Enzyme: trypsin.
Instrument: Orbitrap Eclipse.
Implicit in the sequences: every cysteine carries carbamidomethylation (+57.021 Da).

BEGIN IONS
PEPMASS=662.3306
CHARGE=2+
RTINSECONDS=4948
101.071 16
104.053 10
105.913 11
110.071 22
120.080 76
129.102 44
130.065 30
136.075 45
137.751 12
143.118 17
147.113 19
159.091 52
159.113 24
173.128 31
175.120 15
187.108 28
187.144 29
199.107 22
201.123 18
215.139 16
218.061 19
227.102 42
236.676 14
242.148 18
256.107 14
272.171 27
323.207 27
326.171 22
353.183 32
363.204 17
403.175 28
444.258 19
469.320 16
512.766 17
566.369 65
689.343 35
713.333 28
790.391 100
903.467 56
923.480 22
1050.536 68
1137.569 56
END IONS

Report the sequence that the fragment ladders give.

Precursor m/z 662.3306, charge 2+, neutral mass 1322.647 Da.

We read the y series from the C-terminus, starting from water plus a proton (19.018):
y1 175.120: +156.102 = R
y2 272.171: +97.051 = P
y4 444.258: +172.087 = a gap that may be A + T (this step gives no order)
y6 689.343: +245.085 = a gap that may be M + N (this step gives no order)
y7 790.391: +101.048 = T
y8 903.467: +113.076 = L/I
y9 1050.536: +147.069 = F
y10 1137.569: +87.033 = S
Difference between MH+ and the last y ion: 186.08 = W

The steps fix WSFLT(245.085 Da)(172.087 Da)PR, where a mass stands for residues that they leave open. L stands for leucine or isoleucine, which have the same mass.

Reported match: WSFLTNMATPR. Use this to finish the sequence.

NM weighs 245.083, for the gap of 245.085.
AT weighs 172.085, for the gap of 172.087.
The peptide's calculated mass is 1322.644 Da.

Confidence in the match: 0.99
Identified fragments:
y1+: 175.120
y2+: 272.171
y4+: 444.258
y6+: 689.343
y7+: 790.391
y8+: 903.467
y9+: 1050.536
y10+: 1137.569
b2-H2O+: 256.107
b3-H2O+: 403.175
internal LT-CO: 187.144
internal TP: 199.107
internal LT: 215.139
immonium M: 104.053
immonium F: 120.080
immonium W: 159.091